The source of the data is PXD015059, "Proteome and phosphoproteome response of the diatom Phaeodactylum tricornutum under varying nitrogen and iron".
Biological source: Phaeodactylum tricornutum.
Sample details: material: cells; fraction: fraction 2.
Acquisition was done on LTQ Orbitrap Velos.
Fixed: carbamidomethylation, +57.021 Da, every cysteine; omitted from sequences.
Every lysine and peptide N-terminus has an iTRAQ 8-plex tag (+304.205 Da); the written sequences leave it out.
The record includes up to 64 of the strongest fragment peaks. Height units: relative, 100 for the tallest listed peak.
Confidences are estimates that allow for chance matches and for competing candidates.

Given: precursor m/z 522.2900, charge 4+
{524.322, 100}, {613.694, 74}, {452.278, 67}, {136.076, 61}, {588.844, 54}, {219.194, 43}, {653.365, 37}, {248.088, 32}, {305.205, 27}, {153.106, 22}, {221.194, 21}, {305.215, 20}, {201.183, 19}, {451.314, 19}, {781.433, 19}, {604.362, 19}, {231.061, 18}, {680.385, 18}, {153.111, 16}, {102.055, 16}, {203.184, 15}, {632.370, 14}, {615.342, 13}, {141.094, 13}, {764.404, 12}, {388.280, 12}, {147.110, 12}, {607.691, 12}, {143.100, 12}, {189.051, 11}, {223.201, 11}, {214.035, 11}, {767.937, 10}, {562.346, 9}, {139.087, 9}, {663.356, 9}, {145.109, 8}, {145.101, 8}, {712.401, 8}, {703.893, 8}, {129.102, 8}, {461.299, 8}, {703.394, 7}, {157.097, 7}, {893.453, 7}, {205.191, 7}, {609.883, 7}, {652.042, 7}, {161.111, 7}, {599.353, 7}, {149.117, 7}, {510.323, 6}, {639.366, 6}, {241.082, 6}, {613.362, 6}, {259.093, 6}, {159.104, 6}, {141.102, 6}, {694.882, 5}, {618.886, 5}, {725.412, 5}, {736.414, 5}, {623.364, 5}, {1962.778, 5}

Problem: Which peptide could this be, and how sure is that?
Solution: FYKEETKND
Est. probability: 99%
Could also be: none

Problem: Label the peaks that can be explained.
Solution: 102.055 = Imm-E; 136.076 = Imm-Y; 231.061 = y(2)-NH3; 241.082 = int. EE-H2O; 248.088 = y(2); 259.093 = int. EE; 305.215 = cleaved tag; 452.278 = b(1); 524.322 = b(3)²⁺; 562.346 = int. KE; 588.844 = b(4)²⁺; 613.694 = b(7)³⁺; 615.342 = b(2); 653.365 = b(5)²⁺; 663.356 = y(3)-NH3; 680.385 = y(3); 694.882 = b(6)-H2O²⁺; 703.893 = b(6)²⁺; 725.412 = int. YKE; 736.414 = y(7)²⁺; 764.404 = y(4)-NH3; 781.433 = y(4); 893.453 = y(5)-NH3

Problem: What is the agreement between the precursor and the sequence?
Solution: By calculation the m/z is 522.2950, which means an error of -9.6 ppm.

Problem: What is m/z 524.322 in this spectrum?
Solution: m/z 524.322 is due to b(3)²⁺, that is, the first 3 residues (FYK), charge 2+.